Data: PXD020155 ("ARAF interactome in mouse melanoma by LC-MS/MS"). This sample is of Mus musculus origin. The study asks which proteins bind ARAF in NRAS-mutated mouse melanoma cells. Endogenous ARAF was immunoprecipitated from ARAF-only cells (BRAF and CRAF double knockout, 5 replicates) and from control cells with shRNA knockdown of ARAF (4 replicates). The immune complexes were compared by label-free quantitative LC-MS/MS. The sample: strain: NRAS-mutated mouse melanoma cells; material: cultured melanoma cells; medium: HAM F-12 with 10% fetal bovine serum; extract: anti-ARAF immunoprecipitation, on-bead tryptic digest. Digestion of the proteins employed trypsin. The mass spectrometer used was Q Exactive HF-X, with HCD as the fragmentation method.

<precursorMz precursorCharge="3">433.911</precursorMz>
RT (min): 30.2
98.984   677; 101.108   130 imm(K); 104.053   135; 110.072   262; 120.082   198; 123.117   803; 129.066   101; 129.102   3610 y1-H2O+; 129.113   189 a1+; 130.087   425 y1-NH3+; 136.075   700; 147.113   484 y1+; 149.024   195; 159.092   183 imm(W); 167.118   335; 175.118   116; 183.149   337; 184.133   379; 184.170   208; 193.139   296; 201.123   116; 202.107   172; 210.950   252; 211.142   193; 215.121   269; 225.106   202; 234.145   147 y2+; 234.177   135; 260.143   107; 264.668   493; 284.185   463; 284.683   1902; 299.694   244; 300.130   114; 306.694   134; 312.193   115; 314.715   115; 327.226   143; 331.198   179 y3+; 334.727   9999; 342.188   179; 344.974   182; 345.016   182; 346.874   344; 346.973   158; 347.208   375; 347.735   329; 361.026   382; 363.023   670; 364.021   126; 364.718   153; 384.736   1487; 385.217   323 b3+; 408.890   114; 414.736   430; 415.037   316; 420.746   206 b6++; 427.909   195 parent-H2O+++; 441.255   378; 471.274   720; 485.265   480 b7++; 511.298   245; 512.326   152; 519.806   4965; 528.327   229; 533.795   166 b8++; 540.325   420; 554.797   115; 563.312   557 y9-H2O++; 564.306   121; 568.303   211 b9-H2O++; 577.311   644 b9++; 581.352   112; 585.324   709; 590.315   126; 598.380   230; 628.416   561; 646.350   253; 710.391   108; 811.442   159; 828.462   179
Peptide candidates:
#1 RVELWREPSK (90%)
Modifications: none
Molecular formula: C58H94N18O16
Calculated mass: 1298.7095 Da
Explained intensity: 19%
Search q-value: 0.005
Precursor neutral mass: 1298.711 Da